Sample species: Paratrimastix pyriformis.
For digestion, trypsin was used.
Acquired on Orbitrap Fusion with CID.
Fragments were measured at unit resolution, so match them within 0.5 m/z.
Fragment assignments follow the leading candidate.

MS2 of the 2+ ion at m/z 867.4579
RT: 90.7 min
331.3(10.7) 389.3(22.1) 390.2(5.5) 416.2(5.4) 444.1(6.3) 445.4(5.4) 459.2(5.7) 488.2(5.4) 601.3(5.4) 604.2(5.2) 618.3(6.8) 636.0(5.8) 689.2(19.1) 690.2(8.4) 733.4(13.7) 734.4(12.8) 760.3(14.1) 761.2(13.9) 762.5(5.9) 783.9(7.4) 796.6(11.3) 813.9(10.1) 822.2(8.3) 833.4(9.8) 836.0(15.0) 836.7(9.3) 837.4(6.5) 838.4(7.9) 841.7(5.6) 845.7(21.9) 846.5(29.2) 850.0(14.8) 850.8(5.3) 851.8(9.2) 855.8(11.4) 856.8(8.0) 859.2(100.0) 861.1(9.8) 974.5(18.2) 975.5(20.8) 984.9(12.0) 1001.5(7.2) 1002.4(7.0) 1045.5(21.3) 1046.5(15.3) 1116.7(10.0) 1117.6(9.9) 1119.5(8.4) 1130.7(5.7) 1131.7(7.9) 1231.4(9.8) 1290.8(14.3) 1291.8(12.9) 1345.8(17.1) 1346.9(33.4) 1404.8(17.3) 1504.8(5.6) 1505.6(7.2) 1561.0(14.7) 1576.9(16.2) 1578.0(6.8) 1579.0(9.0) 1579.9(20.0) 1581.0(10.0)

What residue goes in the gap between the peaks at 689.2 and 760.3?
Gap of 71.1 observed, consistent with residue mass 71.0 for alanine (A).

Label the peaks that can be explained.
331.3 -> b1; 389.3 -> y3; 390.2 -> y3 M+1; 416.2 -> a2; 444.1 -> b2; 601.3 -> y5-NH3; 604.2 -> b3; 618.3 -> y5; 689.2 -> y6; 690.2 -> y6 M+1; 733.4 -> b4; 760.3 -> y7; 833.4 -> a5; 974.5 -> b6; 1001.5 -> y9; 1045.5 -> b7; 1046.5 -> b7 M+1; 1116.7 -> b8; 1130.7 -> y10; 1290.8 -> y11; 1291.8 -> y11 M+1; 1345.8 -> b10

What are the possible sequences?
(tmt)-TLC(cam)EQLAANDTLR
Assignment confidence: 0.99

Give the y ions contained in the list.
y3, y5, y6, y7, y9, y10 and y11.